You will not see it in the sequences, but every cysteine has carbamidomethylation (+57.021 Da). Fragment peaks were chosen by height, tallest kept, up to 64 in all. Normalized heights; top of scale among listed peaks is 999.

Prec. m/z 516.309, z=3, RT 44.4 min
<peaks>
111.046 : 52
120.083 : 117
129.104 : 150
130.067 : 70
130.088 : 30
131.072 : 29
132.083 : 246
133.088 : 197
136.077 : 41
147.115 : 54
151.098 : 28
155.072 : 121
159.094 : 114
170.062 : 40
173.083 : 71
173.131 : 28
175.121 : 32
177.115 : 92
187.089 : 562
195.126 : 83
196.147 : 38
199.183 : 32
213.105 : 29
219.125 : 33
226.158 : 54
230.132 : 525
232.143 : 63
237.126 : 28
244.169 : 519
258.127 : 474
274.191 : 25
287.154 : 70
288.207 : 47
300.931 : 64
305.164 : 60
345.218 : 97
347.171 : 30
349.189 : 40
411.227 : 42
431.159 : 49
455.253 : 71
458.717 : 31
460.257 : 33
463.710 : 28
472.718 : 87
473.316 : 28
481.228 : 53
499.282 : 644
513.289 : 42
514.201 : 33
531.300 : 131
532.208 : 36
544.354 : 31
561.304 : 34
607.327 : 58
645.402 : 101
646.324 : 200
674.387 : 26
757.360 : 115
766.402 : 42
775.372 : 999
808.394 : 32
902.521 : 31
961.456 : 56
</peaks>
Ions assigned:
120.083 F immonium
129.104 y1-H2O
130.088 y1-NH3
147.115 y1
473.316 y4
544.354 y5
645.402 y6
902.521 b9
Top hit: LKANFAGTVTALNVK (prob. 90%)
PTMs: none
Monoisotopic mass: 1545.8879 Da
Explained intensity: 7%
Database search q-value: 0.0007
Observed mass: 1545.905 Da
Order not shown by the fragments: L1-V9, L12-V14
Probable co-eluting peptide: AWEDWTPK [z=2] - y2 244.169, b2 258.127, y3 345.218, y4 531.300, y6 775.372, y7 961.456

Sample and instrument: Experimental condition: material: bacterial cells; medium: meat simulation medium; time: exponential growth phase. Digestion of the proteins employed trypsin. Precursors were fragmented using HCD; instrument: Q Exactive HF-X.